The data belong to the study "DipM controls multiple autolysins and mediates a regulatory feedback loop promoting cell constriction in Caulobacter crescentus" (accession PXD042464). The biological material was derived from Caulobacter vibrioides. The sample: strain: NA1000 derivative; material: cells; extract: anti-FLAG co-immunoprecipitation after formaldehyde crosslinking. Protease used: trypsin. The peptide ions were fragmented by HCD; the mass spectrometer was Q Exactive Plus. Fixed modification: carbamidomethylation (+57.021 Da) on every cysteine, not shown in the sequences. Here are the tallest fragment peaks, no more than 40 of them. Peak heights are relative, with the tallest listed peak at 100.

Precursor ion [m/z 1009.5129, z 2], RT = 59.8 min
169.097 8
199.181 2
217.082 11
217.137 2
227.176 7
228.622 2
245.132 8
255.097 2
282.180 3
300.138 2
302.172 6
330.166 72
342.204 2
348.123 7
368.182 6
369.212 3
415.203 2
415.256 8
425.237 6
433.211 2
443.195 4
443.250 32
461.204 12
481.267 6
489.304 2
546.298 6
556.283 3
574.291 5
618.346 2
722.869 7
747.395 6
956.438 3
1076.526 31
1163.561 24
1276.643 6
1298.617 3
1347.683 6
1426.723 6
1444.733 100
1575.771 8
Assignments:
489.304  y5
618.346  y6
1076.526  y10
1163.561  y11
1276.643  y12
1347.683  y13
1444.733  y14
722.869  y14^2
1575.771  y15
217.082  b2
330.166  b3
443.250  b4
574.291  b5
415.256  y4-NH3
1426.723  y14-H2O
425.237  b4-H2O
556.283  b5-H2O
302.172  a3
546.298  a5
169.097  int PA
199.181  int IL-CO
217.137  int LM-CO
227.176  int IL
245.132  int LM
282.180  int PAL
300.138  int MPA
342.204  int DIL
369.212  int PALS
Putative IDs: {"TDILMPALSPTMEEGTLAK": "99%"}
Modified residues: none; Chemical formula: C87H148N20O30S2; Monoisotopic mass: 2017.0112 Da; Mass error: +0.0 ppm; Share of listed intensity explained: 87%; Bond coverage: 10 of 18; Protein: Pyruvate dehydrogenase E1 component subunit beta (CCNA_01800, A0A0H3C950); Location: 2-20; Species: Caulobacter vibrioides; Observed mass: 2017.011 Da